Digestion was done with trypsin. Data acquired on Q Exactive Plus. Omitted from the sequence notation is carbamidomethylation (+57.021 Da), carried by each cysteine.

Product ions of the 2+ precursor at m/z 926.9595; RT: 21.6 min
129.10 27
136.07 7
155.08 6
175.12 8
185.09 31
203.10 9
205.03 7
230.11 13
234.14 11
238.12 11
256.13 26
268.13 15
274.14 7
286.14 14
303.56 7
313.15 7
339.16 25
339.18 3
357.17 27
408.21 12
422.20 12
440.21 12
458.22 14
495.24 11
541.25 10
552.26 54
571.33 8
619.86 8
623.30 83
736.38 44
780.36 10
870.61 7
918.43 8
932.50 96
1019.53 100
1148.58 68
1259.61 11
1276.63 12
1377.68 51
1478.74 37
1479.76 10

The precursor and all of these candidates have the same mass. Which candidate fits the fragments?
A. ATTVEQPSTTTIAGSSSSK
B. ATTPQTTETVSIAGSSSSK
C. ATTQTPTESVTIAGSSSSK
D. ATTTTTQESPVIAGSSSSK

D, that is, ATTTTTQESPVIAGSSSSK.

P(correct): 0.99
Matched peaks: y1-H2O = 129.10 | b2-H2O = 155.08 | int. SP = 185.09 | int. TT = 203.10 | int. TQ = 230.11 | y2 = 234.14 | b3-H2O = 256.13 | b3 = 274.14 | b4-H2O = 357.17 | y4 = 408.21 | b5-H2O = 458.22 | y5 = 495.24 | y6 = 552.26 | y7 = 623.30 | y8 = 736.38 | y10 = 932.50 | y11 = 1019.53 | y12 = 1148.58 | y13-NH3 = 1259.61 | y13 = 1276.63 | y14 = 1377.68 | y15 = 1478.74